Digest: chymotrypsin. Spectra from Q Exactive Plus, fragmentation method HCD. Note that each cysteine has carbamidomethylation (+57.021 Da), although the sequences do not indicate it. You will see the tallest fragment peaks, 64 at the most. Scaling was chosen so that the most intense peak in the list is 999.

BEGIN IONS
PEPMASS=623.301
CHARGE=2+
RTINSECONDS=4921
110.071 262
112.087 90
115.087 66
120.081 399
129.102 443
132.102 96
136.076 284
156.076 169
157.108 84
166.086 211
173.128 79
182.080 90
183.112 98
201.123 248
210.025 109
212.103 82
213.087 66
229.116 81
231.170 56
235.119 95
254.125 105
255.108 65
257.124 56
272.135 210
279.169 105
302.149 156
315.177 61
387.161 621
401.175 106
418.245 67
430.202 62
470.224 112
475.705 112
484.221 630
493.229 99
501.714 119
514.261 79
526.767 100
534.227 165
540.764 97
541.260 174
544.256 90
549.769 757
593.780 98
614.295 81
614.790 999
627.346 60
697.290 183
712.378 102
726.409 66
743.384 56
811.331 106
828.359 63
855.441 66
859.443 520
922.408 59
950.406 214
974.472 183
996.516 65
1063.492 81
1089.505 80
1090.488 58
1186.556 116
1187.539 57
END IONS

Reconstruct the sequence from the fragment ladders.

The precursor ion at m/z 623.301 carries charge 2+, so its neutral mass is 1244.587 Da.

With water plus a proton (19.018) as the starting point, the y ladder from the C-terminus reads:
y1 166.086: +147.068 = F
y2 279.169: +113.083 = L/I
y? 712.378: +433.209 = an open gap
y? 859.443: +147.065 = F
y? 974.472: +115.029 = D
y? 1089.505: +115.033 = D
Gap from the last y ion to MH+: 156.09 = R

b ladder (N-terminus first), start = proton (1.007):
b2 272.135: +271.128 = perhaps D + R (order unknown)
b3 387.161: +115.026 = D
b4 534.227: +147.066 = F
b5 697.290: +163.063 = Y
b6 811.331: +114.041 = N
Between the last b ion and the whole peptide (MH+ - H2O): 416.25 = an open gap

Joining the ladders at b 811.331 and y 279.169: 156.10 = R

The peptide RDDFYNRLF is the match, with a theoretical mass of 1244.594 Da. The steps do not tell L from I, so the letters chosen there are not shown by the ladders.

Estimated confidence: very high, 99%
Peak labels: immonium R-NH3 (112.087); immonium F (120.081); immonium Y (136.076); y1+ (166.086); b2-H2O+ (254.125); b2-NH3+ (255.108); b2+ (272.135); y2+ (279.169); b3+ (387.161); y3-NH3+ (418.245); b7-NH3++ (475.705); b7++ (484.221); b4+ (534.227); b8++ (540.764); parent-H2O++ (614.295); parent-NH3++ (614.790); b5+ (697.290); y5+ (712.378); b6+ (811.331); y6+ (859.443); b7-NH3+ (950.406); y7+ (974.472); b8-NH3+ (1063.492); y8+ (1089.505)